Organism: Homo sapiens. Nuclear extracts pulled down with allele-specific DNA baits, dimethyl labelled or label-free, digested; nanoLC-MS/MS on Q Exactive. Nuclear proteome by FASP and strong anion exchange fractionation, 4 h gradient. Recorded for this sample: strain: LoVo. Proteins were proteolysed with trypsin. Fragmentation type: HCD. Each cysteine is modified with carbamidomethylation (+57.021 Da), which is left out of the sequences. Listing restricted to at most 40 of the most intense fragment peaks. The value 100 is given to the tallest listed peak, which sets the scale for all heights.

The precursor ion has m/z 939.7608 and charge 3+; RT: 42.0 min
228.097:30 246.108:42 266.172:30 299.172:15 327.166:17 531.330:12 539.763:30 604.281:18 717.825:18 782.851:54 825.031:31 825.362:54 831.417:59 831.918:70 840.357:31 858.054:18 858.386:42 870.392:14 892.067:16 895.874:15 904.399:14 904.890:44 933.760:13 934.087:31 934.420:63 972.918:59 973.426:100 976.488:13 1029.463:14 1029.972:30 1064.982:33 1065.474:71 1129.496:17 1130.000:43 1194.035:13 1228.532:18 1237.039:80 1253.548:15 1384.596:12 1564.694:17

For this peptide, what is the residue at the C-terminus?
Arginine [R].

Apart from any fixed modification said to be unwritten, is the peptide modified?
No, none to report.

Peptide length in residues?
Its length is 25 residues.

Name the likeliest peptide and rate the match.
SGTVSQEALHQDMPEESSEEDSLRR (very high, 99%)

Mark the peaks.
973.426 (y16++ M+1), 1237.039 (y21++), 1065.474 (y18++ M+1), 934.420 (p-NH3+++ M+1), 972.918 (y16++), 782.851 (y13++), 904.890 (b17-H2O++), 1130.000 (y19++ M+1), 246.108 (b3), 858.386 (y22+++ M+1), 1064.982 (y18++), 934.087 (p-NH3+++), 840.357 (y14++), 228.097 (b3-H2O), 539.763 (y9++), 1029.972 (y17++ M+1), 266.172 (y4++), 1228.532 (y21-NH3++), 604.281 (y10++), 858.054 (y22+++), 1564.694 (y13), 327.166 (b4-H2O), 1129.496 (y19++), 895.874 (y15-NH3++), 870.392 (b16++), 1029.463 (y17++), 904.399 (y15++), 933.760 (p-H2O+++), 531.330 (y4), 1384.596 (b13)